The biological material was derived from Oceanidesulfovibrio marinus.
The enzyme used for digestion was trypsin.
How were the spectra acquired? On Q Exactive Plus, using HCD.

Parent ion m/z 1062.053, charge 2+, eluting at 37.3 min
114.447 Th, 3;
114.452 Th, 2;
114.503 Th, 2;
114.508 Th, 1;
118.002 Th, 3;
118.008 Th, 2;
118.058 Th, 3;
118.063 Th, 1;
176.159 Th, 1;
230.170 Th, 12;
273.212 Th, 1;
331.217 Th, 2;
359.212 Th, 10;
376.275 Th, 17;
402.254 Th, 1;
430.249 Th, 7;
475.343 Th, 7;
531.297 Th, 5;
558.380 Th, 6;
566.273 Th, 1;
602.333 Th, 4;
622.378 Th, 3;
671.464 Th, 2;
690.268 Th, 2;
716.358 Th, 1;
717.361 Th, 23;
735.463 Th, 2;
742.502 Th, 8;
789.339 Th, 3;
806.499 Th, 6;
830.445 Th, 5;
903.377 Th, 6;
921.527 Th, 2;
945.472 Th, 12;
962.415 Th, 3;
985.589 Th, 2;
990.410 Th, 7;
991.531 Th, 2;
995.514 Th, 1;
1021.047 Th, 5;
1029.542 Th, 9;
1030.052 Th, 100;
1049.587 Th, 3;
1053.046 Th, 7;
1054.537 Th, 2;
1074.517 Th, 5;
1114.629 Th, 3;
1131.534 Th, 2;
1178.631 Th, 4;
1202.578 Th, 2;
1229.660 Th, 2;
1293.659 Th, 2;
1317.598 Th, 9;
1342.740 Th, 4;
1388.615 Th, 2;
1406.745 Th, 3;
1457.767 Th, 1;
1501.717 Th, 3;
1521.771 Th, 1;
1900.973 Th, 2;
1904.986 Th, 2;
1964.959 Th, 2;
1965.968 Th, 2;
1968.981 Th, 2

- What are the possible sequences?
  (+229.16)-EATADLDEGADALM(+15.99)VK(+229.16)
Posterior probability: 99%

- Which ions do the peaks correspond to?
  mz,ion
230.17,tag ion
331.22,a1
359.21,b1
376.28,y1
402.25,a2
430.25,b2
475.34,y2
531.30,b3
558.38,y3-CH4SO
602.33,b4
622.38,y3
671.46,y4-CH4SO
717.36,b5
735.46,y4
742.50,y5-CH4SO
806.50,y5
830.45,b6
921.53,y6
945.47,b7
985.59,y8-CH4SO
1030.05,precursor-CH4SO++
1049.59,y8
1053.05,precursor-H2O++
1074.52,b8
1114.63,y9-CH4SO
1131.53,b9
1178.63,y9
1202.58,b10
1229.66,y10-CH4SO
1293.66,y10
1317.60,b11
1342.74,y11-CH4SO
1406.75,y11
1457.77,y12-CH4SO
1501.72,b13
1521.77,y12

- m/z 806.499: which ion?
  Assignment for m/z 806.499: y5, i.e. the last 5 residues (ALMVK), charge 1+.

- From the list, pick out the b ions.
  b1, b2, b3, b4, b5, b6, b7, b8, b9, b10, b11 and b13.